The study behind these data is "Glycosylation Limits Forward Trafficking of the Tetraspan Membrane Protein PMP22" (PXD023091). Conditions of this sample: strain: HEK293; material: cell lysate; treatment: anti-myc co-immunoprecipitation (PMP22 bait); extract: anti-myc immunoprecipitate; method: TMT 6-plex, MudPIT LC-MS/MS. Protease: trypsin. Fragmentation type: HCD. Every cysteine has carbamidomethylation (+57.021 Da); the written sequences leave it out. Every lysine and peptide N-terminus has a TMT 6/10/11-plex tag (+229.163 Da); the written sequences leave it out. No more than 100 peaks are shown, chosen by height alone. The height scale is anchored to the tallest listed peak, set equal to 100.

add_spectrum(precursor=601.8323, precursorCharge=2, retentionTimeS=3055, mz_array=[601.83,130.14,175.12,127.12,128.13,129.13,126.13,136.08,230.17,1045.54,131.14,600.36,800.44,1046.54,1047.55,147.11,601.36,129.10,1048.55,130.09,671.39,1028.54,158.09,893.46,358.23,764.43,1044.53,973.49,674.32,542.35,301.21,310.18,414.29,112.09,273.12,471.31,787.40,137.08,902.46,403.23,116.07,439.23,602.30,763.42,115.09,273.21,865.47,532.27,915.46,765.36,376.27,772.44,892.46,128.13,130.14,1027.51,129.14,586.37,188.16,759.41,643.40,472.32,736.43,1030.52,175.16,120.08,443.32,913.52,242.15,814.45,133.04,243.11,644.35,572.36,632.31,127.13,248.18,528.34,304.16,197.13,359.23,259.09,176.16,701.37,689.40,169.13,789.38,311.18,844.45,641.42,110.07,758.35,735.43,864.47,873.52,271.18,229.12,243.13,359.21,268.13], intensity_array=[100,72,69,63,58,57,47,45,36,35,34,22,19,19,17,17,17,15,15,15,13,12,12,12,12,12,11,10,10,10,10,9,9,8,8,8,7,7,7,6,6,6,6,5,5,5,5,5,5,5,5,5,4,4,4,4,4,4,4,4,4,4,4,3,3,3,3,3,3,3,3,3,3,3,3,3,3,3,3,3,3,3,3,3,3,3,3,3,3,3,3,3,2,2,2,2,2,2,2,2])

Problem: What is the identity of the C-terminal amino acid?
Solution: Arginine, R.

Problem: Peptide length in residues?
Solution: 8 residues in total.

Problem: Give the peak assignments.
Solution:
mz,ion
601.83,precursor 2+
130.14,reporter ion
175.12,y_1
127.12,reporter ion
128.13,reporter ion
129.13,reporter ion
126.13,reporter ion
230.17,intact tag
131.14,reporter ion
800.44,b_5
671.39,b_4
1028.54,b_7
158.09,y_1-NH3
542.35,b_3
301.21,b_1
414.29,b_2
112.09,imm R-NH3
273.12,y_2-NH3
902.46,y_7
403.23,y_3
273.21,a_1
532.27,y_4
772.44,a_5
128.13,reporter ion
130.14,reporter ion
129.14,reporter ion
643.40,a_4
913.52,b_6
127.13,reporter ion
789.38,y_6

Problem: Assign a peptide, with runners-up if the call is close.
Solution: ALQEEIDR [0.99]

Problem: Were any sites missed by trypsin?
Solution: No.